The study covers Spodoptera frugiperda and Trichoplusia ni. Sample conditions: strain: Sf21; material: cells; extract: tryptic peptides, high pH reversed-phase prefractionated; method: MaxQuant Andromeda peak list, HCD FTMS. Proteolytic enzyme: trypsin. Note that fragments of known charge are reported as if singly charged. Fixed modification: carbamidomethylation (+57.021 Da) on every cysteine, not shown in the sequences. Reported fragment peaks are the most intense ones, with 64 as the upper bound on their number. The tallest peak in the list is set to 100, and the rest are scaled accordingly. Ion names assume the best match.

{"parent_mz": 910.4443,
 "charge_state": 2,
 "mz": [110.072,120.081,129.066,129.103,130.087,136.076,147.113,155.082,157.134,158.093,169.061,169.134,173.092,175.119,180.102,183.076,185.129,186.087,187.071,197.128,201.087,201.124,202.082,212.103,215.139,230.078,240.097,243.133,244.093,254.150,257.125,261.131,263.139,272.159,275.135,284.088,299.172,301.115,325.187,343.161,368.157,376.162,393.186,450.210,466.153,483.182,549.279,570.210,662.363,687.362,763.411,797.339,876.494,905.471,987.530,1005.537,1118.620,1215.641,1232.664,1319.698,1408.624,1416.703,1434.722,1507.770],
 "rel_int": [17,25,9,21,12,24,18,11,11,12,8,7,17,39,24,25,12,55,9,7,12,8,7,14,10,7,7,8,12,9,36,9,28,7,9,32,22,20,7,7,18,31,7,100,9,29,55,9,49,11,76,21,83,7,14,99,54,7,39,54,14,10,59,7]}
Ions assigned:
  175.119 y1
  393.186 y2
  450.210 y3
  549.279 y4
  662.363 y5
  763.411 y6
  876.494 y7
  1005.537 y8
  1118.620 y9
  1232.664 y10
  1319.698 y11
  1434.722 y12
  201.087 b2
  158.093 y1-NH3
  376.162 y2-NH3
  987.530 y8-H2O
  1215.641 y10-NH3
  1416.703 y12-H2O
  183.076 b2-H2O
  240.097 b3-H2O
  368.157 b4-H2O
  483.182 b5-H2O
  797.339 b8-H2O
  173.092 a2
  129.066 int(AG)
  186.087 int(GQ)
  197.128 int(LT-H2O)
  202.082 int(SN)
  215.139 int(LT)
  243.133 int(LE)
  244.093 int(QD)
  257.125 int(AGQ)
  301.115 int(GQD)
Candidates, best first:
* EAGQDSNLELTLVGW[+31.9898]R [90%]
Modified residues: dioxidation on W15; Monoisotopic mass: 1818.8748 Da; Precursor error: -0.4 ppm; Protein: tRNA (cytosine(34)-C(5))-methyltransferase (SFRICE_024863, A0A2H1WXJ3); Location: 503-518; Precursor neutral mass: 1818.874 Da; Order taken from the database: E1-A2, G3-Q4